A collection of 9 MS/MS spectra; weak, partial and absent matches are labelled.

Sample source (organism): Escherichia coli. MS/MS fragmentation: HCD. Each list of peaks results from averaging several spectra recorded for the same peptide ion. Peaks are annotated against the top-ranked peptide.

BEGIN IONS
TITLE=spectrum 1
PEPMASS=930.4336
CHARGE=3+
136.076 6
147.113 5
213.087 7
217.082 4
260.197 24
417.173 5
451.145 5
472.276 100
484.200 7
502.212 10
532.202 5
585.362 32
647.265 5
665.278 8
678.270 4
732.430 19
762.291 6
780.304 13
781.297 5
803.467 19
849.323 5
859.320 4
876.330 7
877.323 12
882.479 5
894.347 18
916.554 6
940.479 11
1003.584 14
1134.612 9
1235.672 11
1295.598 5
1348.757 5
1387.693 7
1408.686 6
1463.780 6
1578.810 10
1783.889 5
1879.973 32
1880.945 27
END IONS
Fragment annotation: 147.113 [y1]; 260.197 [y2]; 472.276 [y4]; 585.362 [y5]; 732.430 [y6]; 803.467 [y7]; 916.554 [y8]; 1003.584 [y9]; 1235.672 [y11]; 1348.757 [y12]; 1463.780 [y13]; 1578.810 [y14]; 217.082 [b2]; 502.212 [b5]; 665.278 [b6]; 780.304 [b7]; 894.347 [b8]; 484.200 [b5-H2O]; 647.265 [b6-H2O]; 762.291 [b7-H2O]; 876.330 [b8-H2O]; 877.323 [b8-NH3]; 213.087 [int(PD)]; 451.145 [int(GDYD)]; 136.076 [imm. Y]; 781.297 [b7 iso1]
Top hit: TDIGDYDNP(ox)GFDDLTMSLAFLPDIK (high, 95%); TDIGDYDNPGFDDLTM(ox)SLAFLPDIK (very low, 5%)
The peaks do not settle the modification site.

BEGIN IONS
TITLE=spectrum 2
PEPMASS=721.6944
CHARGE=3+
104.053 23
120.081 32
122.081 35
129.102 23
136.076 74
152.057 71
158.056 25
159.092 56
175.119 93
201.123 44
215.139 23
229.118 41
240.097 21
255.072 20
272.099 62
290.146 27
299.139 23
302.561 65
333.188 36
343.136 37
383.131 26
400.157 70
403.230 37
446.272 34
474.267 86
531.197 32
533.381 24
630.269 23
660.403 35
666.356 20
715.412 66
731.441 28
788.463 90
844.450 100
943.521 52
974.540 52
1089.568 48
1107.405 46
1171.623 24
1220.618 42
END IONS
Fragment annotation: 175.119 [y1]; 333.188 [y3]; 446.272 [y4]; 660.403 [y6]; 731.441 [y7]; 788.463 [y8]; 974.540 [y9]; 1089.568 [y10]; 1220.618 [y11]; 158.056 [b1]; 272.099 [b2]; 343.136 [b3]; 400.157 [b4]; 531.197 [b5]; 630.269 [b6]; 255.072 [b2-NH3]; 383.131 [b4-NH3]; 201.123 [int(VT)]; 215.139 [int(TL)]; 104.053 [imm. M]; 159.092 [imm. W]
Top hit: (carb)-NNAGMVVTLMDWGATLLSAR (very high, 99%)

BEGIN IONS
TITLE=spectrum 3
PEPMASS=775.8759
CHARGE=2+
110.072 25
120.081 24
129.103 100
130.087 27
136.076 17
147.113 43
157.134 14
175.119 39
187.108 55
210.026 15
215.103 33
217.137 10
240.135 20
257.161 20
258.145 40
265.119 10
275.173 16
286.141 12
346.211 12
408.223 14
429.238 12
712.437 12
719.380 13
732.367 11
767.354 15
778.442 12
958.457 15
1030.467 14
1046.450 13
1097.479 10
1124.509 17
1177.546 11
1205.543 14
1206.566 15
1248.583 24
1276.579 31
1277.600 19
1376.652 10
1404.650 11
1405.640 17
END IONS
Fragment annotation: 147.113 [y1]; 275.173 [y2]; 346.211 [y3]; 215.103 [b2]; 286.141 [b3]; 1205.543 [b11]; 1276.579 [b12]; 1404.650 [b13]; 129.103 [y1-H2O]; 130.087 [y1-NH3]; 257.161 [y2-H2O]; 1248.583 [y11-NH3]; 187.108 [a2]; 258.145 [a3]; 1177.546 [a11]; 1376.652 [a13]; 767.354 [prec-NH3++]; 120.081 [imm. F]; 1206.566 [b11 iso1]; 1277.600 [b12 iso1]; 1405.640 [b13 iso1]
Top hit: DVAESDRGFS(fo)LAQK (low, 50%); DVAES(fo)DRGFSLAQK (very low, 35%)
The peaks do not settle the modification site.

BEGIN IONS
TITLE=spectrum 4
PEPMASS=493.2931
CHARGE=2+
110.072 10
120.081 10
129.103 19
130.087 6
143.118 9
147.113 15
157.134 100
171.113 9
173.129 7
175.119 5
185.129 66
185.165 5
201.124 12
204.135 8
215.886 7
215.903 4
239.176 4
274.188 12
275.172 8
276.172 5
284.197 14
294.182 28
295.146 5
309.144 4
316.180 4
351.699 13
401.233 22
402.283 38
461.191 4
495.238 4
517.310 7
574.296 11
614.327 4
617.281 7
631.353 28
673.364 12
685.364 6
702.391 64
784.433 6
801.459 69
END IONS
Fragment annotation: 147.113 [y1]; 402.283 [y3]; 517.310 [y4]; 631.353 [y5]; 316.180 [y5++]; 702.391 [y6]; 351.699 [y6++]; 801.459 [y7]; 401.233 [y7++]; 185.129 [b2]; 284.197 [b3]; 129.103 [y1-H2O]; 130.087 [y1-NH3]; 614.327 [y5-NH3]; 685.364 [y6-NH3]; 784.433 [y7-NH3]; 157.134 [a2]; 143.118 [int(VA-CO)]; 171.113 [int(VA)]
Top hit: AIVANDVRK (very high, 99%)

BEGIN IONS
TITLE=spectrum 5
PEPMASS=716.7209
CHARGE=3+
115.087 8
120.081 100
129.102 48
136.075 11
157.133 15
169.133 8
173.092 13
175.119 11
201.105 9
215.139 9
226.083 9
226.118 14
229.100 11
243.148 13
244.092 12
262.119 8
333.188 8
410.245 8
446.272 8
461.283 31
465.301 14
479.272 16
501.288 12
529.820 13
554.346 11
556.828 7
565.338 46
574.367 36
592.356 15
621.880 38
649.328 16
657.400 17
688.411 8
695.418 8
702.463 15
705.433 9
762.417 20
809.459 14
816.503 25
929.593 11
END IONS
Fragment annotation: 461.283 [y4]; 574.367 [y5]; 702.463 [y6]; 816.503 [y7]; 929.593 [y8]; 465.301 [y8++]; 529.820 [y9++]; 565.338 [y10++]; 621.880 [y11++]; 657.400 [y12++]; 129.102 [y1-H2O]; 556.828 [y10-NH3++]; 226.083 [int(NE-H2O)]; 243.148 [int(NK)]; 244.092 [int(NE)]; 262.119 [int(FN)]; 120.081 [imm. F]
Top hit: TVPM(ox)FNEALAELNKIASRK (very high, 99%)

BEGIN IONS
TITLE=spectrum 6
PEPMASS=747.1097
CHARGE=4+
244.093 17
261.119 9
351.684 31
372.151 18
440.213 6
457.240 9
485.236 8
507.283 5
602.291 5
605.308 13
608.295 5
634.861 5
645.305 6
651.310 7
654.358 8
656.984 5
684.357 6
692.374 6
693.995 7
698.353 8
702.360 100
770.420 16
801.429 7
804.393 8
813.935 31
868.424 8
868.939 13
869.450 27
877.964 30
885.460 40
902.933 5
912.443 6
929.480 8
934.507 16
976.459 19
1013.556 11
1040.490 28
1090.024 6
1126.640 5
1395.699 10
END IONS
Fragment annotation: 605.308 [y5]; 702.360 [y6]; 351.684 [y6++]; 801.429 [y7]; 929.480 [y8]; 684.357 [y6-H2O]; 485.236 [b7-NH3++]
Top hit: M(cam)RHYEIVFMVHPDQSEQVPGMIER (very low, 30%); MRH(cam)YEIVFMVHPDQSEQVPGMIER (very low, 10%); MRHYEIVFM(cam)VHPDQSEQVPGMIER (very low, 10%)
The peaks do not settle the modification site.

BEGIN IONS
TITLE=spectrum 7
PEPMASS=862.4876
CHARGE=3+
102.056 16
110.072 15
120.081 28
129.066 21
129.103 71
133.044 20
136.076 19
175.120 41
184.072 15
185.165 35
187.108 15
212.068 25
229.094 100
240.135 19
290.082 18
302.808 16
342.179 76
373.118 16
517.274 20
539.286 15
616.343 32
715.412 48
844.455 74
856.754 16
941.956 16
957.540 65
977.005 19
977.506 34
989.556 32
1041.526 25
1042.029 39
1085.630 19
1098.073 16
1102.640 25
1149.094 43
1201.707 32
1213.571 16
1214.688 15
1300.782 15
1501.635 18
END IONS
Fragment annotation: 175.120 [y1]; 989.556 [y9]; 1102.640 [y10]; 1201.707 [y11]; 1300.782 [y12]; 229.094 [b2]; 342.179 [b3]; 212.068 [b2-NH3]; 102.056 [imm. E]; 120.081 [imm. F]
Top hit: NNLVAIVSLTEMVVLKPALNSFGR (high, 90%)

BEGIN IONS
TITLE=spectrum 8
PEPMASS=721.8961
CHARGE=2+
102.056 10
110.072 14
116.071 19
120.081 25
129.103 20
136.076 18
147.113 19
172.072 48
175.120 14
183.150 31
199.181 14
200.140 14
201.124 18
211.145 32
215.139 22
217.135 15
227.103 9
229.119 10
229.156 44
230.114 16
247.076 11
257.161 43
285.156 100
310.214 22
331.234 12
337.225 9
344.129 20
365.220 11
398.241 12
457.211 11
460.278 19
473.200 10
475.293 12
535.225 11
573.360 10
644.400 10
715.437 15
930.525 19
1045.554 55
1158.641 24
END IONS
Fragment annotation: 147.113 [y1]; 331.234 [y3]; 460.278 [y4]; 573.360 [y5]; 644.400 [y6]; 715.437 [y7]; 930.525 [y9]; 1045.554 [y10]; 1158.641 [y11]; 172.072 [b2]; 285.156 [b3]; 398.241 [b4]; 129.103 [y1-H2O]; 257.161 [a3]; 201.124 [int(ID-CO)]; 229.119 [int(ID)]; 102.056 [imm. E]
Top hit: (carb)-GALIDSQAAIEALK (very high, 99%)

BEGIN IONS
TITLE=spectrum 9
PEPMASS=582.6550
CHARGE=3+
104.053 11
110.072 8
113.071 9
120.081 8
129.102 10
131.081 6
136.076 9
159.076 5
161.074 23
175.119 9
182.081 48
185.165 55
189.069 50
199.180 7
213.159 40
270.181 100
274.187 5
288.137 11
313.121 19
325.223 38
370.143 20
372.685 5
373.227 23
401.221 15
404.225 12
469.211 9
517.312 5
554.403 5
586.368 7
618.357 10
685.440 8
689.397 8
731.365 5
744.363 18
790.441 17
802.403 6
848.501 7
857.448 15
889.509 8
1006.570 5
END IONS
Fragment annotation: 175.119 [y1]; 404.225 [y4]; 517.312 [y5]; 618.357 [y6]; 689.397 [y7]; 790.441 [y8]; 889.509 [y9]; 744.363 [b7]; 372.685 [b7++]; 857.448 [b8]
Top hit: TRGETQALVTATLGTAR (very high, 99%)